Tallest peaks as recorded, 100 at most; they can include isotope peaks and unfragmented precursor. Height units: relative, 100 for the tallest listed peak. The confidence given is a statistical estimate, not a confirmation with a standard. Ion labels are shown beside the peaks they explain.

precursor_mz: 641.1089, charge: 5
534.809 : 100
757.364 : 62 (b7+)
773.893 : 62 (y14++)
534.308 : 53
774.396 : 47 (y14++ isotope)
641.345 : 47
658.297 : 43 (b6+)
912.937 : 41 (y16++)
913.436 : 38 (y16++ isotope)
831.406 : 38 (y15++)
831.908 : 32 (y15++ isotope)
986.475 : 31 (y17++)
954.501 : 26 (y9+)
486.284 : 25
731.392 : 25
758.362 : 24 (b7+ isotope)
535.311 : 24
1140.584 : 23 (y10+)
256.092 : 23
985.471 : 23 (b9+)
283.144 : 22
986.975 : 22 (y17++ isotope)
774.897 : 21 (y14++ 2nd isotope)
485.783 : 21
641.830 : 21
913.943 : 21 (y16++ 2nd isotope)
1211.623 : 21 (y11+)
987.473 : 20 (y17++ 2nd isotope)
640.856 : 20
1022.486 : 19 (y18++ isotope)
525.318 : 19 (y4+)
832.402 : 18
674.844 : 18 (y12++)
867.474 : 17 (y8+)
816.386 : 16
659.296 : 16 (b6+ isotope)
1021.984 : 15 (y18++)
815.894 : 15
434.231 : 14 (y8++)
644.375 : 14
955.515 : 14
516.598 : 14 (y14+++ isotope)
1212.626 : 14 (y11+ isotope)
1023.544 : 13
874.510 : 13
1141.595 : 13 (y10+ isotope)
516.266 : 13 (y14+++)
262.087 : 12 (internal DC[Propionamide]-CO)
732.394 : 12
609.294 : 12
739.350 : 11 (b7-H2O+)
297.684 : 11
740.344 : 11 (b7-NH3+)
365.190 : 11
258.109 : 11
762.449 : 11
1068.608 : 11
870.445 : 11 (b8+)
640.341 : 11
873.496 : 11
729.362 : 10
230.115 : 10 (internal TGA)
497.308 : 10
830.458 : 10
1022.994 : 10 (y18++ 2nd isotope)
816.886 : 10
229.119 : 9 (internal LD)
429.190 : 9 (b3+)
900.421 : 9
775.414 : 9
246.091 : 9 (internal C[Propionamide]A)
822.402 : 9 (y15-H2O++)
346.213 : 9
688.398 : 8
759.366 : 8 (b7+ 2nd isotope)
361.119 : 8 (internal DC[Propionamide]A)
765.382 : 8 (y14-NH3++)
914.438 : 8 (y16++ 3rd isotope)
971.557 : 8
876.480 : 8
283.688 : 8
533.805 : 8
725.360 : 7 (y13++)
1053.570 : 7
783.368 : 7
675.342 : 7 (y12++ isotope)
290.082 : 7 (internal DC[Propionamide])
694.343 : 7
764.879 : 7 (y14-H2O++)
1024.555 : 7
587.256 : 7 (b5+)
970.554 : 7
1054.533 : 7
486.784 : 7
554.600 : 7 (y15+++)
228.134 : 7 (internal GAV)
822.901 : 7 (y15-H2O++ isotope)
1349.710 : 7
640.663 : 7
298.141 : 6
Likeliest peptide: YQHTGAVLDC[Propionamide]AFYDPTHAWSGGLDHQLK
Probability: 90%
Mods: propionamide on C10 | Theoretical neutral mass: 3200.4774 Da | Cleavages seen: 18 of 27 | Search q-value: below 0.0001 | Residues the ladder does not order: Y1-H3, T4-G5, G21-D24, H25-K28

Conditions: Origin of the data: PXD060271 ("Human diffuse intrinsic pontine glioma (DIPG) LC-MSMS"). Source species: Homo sapiens. Peptides were produced with trypsin as the protease. Instrument: Q Exactive HF (fragmentation by HCD).